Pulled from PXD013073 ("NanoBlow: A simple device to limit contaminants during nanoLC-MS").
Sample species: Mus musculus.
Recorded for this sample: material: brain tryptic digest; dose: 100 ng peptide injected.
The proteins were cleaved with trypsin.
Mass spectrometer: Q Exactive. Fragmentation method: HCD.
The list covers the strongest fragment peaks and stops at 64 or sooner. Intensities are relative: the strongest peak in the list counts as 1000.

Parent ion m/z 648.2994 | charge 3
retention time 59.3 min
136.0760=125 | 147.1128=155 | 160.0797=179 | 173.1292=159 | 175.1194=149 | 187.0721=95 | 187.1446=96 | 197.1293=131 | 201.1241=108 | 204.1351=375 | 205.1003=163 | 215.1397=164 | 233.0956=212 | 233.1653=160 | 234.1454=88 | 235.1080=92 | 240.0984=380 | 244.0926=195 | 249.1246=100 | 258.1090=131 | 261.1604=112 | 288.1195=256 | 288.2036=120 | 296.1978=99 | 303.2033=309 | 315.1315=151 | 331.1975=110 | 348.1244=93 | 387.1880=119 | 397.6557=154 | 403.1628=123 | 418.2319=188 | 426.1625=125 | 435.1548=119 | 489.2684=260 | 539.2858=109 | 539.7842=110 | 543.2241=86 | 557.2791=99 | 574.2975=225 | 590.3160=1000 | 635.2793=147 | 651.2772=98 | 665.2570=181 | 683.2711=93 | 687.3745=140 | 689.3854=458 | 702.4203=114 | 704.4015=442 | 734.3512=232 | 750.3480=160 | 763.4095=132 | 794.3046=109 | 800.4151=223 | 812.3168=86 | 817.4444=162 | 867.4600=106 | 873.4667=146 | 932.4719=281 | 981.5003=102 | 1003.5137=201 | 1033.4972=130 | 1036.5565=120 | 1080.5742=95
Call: MTDSFTEQADQVTADVGK
Match confidence: 99%
Calculated monoisotopic mass: 1941.8626 Da
Mass error: +7.1 ppm
From protein: Dihydropteridine reductase (Qdpr, Q8BVI4)
Protein's organism: Mus musculus
Precursor neutral mass: 1941.876 Da
Stretches of unproven order: M1-T2, F5-T6
Interpreted peaks:
147.11 y1
204.14 y2
303.20 y3
418.23 y4
489.27 y5
590.32 y6
689.39 y7
817.44 y8
932.47 y9
1003.51 y10
233.10 b2
348.12 b3
435.15 b4
683.27 b6
812.32 b7
800.42 y8-NH3
557.28 y11-H2O(2+)
665.26 b6-H2O
794.30 b7-H2O
205.10 a2
173.13 int(VT-CO)
187.07 int(AD)
201.12 int(VT)
235.11 int(SF)
240.10 int(EQ-H2O)
244.09 int(DQ)
249.12 int(FT)
258.11 int(EQ)
288.12 int(TAD)
315.13 int(QAD)
387.19 int(VTAD)